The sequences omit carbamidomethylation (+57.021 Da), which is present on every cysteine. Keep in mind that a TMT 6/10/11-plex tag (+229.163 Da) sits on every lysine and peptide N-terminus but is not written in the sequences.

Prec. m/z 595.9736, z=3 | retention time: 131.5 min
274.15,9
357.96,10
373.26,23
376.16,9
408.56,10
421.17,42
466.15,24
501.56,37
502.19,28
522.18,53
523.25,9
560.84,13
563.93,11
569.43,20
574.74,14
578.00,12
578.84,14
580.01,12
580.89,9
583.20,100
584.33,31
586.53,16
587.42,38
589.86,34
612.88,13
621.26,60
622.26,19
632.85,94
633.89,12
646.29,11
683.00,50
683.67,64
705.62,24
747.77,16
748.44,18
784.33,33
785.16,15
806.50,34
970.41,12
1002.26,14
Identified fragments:
274.15 y2
421.17 y3
522.18 y4
621.26 y5
784.33 y6
970.41 y8
646.29 b4
373.26 b5 2+
466.15 b7 2+
1002.26 b8
501.56 b8 2+
583.20 b9 2+
632.85 b10 2+
683.67 b11 2+
806.50 b13 2+
747.77 b12-H2O 2+
589.86 precursor-H2O 3+
523.25 y4 M+1
622.26 y5 M+1
785.16 y6 M+1
Candidate sequences:
1. PGM(ox)DVADAYVTFVR, probability 50%
2. P(ox)GMDVADAYVTFVR, probability 50%

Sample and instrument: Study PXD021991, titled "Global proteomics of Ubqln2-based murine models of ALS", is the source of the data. The study's record names Homo sapiens and Mus musculus. Conditions of this sample: material: hippocampus; tmt channels: Ubqln2 knockout and wild type littermates mixed; method: TMT10-plex SPS-MS3, Orbitrap Fusion; fraction: 8. Enzyme: trypsin. Fragmentation used: CID. Low-resolution MS/MS; allow 0.5 m/z on fragment masses.